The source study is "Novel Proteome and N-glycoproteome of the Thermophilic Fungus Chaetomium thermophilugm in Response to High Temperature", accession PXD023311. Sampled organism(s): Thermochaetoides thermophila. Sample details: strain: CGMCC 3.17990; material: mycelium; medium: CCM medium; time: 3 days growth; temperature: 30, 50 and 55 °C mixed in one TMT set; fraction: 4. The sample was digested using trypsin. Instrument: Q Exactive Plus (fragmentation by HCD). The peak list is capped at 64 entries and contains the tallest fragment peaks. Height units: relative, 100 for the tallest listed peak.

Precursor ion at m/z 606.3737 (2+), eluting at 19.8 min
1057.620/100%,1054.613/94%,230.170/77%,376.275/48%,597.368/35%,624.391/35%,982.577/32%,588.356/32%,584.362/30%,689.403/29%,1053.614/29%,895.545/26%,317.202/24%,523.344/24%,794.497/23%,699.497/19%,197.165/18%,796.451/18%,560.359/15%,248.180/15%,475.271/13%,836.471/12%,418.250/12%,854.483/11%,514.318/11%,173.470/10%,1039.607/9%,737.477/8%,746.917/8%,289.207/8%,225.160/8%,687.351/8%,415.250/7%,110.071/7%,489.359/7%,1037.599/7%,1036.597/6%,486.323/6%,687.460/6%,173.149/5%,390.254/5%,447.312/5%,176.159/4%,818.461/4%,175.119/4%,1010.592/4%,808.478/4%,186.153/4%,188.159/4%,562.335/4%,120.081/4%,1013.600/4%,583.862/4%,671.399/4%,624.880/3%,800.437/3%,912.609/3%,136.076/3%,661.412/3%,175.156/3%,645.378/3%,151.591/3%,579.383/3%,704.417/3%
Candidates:
  (tmt)-STGLTFK(tmt), very high
PTMs: a TMT 6/10/11-plex tag on the N-terminus and a TMT 6/10/11-plex tag on K7
Chemical formula: C50[13C]8H96N10[15N]2O15
Theoretical neutral mass: 1210.7327 Da
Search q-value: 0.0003
Protein match: DUF1748-domain-containing protein (CTHT_0017870, G0S2N5)
Location: 37-43
Measured neutral mass: 1210.733 Da
Stretches of unproven order: none
Annotated peaks:
* 120.081 = immonium F
* 230.170 = whole tag
* 289.207 = a1
* 317.202 = b1
* 376.275 = y1
* 390.254 = a2
* 418.250 = b2
* 475.271 = b3
* 523.344 = y2
* 560.359 = a4
* 588.356 = b4
* 597.368 = p-H2O^2
* 624.391 = y3
* 661.412 = a5
* 671.399 = b5-H2O
* 689.403 = b5
* 737.477 = y4
* 794.497 = y5
* 808.478 = a6
* 818.461 = b6-H2O
* 836.471 = b6
* 895.545 = y6